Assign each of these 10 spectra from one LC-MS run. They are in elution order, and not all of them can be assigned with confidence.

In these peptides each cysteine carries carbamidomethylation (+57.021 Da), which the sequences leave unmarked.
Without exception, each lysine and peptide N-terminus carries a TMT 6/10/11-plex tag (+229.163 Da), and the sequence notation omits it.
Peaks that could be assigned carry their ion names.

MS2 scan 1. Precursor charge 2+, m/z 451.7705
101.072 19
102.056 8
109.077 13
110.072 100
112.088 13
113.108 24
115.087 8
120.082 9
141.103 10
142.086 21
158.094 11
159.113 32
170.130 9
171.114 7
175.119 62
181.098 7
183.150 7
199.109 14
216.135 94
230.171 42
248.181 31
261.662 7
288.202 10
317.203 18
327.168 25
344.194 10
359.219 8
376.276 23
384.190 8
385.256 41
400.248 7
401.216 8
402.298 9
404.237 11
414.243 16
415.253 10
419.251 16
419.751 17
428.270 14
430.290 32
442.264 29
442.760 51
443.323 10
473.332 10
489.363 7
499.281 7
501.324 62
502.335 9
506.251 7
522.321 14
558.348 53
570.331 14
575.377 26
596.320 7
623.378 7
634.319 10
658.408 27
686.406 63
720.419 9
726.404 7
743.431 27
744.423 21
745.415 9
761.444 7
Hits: none found

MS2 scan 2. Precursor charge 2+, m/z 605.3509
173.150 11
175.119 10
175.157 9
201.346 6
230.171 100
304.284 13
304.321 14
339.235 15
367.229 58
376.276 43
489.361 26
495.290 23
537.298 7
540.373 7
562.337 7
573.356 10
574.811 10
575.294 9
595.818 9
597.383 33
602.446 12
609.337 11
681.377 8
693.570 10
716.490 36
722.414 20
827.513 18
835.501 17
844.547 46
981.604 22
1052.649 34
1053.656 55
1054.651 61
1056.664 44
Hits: no reliable match

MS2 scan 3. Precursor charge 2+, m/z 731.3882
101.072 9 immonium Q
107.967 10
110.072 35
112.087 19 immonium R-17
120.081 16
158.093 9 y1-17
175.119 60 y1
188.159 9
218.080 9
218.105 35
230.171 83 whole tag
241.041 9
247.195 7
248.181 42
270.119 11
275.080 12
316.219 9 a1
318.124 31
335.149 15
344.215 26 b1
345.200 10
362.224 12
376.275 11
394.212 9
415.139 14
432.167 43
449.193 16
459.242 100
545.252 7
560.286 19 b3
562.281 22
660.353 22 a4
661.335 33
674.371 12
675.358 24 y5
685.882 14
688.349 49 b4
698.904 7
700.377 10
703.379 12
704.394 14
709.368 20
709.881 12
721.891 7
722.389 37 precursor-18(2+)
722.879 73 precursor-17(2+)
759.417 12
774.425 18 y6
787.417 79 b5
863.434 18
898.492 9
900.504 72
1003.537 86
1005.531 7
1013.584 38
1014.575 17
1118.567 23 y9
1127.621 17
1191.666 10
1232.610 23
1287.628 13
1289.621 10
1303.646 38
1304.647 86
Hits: {"NESQVTRENR": 0.45}

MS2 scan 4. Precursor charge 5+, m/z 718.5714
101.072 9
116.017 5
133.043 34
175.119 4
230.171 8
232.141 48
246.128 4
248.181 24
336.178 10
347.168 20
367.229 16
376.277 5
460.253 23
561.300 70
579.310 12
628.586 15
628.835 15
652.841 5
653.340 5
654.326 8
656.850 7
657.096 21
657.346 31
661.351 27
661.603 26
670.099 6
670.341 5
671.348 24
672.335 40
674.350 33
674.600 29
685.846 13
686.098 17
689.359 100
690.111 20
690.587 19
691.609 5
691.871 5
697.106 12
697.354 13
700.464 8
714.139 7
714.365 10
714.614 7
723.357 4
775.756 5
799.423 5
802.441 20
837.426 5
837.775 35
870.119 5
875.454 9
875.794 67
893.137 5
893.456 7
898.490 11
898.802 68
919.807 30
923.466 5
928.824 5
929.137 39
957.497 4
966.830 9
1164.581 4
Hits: none found

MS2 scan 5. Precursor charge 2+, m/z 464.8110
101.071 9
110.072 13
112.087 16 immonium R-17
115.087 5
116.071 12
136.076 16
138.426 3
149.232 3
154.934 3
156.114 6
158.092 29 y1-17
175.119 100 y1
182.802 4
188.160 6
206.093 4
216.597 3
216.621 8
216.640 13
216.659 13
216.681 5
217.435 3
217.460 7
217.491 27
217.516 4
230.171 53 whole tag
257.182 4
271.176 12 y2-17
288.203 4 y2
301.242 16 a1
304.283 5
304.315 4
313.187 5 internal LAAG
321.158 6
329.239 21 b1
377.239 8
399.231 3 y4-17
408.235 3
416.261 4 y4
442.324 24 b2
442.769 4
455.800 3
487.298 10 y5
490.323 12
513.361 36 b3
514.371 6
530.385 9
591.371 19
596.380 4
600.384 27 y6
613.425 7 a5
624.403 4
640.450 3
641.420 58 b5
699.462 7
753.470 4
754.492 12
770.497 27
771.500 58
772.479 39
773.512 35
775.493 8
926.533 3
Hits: {"VLAAGLR": 0.70}

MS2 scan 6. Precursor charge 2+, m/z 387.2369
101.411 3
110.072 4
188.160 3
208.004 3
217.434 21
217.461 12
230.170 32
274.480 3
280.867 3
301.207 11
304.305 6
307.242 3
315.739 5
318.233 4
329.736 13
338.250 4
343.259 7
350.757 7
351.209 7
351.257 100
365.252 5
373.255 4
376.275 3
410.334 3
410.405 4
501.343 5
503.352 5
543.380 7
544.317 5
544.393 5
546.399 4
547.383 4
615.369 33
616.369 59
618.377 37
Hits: no reliable match

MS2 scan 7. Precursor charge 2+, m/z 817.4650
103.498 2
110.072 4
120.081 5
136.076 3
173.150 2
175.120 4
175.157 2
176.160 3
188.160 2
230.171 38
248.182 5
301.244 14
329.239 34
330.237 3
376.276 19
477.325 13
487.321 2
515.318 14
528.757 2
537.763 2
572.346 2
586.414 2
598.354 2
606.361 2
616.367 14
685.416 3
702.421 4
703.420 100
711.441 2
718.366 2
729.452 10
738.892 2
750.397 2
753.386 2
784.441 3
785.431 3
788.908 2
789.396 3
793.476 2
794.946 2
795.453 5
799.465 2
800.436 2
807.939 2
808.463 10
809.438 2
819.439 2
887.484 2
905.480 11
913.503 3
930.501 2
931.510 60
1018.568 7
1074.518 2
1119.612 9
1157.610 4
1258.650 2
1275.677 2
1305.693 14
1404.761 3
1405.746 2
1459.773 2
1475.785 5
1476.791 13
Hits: unknown

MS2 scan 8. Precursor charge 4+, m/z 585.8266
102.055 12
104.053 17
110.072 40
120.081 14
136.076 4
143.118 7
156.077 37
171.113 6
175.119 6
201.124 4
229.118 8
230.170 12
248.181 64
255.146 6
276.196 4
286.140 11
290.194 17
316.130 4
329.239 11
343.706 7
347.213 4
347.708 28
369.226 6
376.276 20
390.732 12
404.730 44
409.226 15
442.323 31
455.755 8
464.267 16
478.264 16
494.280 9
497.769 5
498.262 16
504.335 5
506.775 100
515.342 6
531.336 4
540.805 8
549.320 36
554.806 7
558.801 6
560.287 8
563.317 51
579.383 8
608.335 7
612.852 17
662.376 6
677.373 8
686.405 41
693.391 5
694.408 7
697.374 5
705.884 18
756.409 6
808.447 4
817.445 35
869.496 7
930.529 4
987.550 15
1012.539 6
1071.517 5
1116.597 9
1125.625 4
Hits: unassigned

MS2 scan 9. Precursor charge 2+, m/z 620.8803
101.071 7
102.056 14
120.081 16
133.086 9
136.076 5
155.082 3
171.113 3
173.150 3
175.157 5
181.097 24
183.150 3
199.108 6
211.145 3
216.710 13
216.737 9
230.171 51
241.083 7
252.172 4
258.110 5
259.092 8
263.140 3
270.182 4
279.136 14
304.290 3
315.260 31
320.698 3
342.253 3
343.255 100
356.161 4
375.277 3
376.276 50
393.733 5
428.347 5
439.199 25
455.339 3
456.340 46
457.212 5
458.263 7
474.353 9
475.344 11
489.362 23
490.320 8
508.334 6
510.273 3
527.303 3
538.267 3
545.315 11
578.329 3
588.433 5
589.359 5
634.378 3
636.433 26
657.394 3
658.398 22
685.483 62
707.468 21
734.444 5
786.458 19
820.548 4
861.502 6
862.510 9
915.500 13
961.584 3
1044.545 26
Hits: not identified

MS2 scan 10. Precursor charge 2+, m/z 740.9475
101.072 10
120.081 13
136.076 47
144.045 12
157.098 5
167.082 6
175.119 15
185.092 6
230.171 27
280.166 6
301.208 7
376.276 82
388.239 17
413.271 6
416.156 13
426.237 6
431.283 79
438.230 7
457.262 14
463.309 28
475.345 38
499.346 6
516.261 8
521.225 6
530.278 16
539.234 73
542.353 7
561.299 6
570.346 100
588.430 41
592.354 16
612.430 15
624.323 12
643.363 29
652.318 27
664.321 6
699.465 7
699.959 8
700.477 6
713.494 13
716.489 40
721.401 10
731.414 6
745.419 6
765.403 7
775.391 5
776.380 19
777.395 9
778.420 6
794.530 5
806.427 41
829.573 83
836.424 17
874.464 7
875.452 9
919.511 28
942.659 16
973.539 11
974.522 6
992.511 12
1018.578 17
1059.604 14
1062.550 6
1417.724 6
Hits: not identified

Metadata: This sample is of Rattus norvegicus origin. Protein digestion was performed with trypsin. Setup: Q Exactive HF, HCD.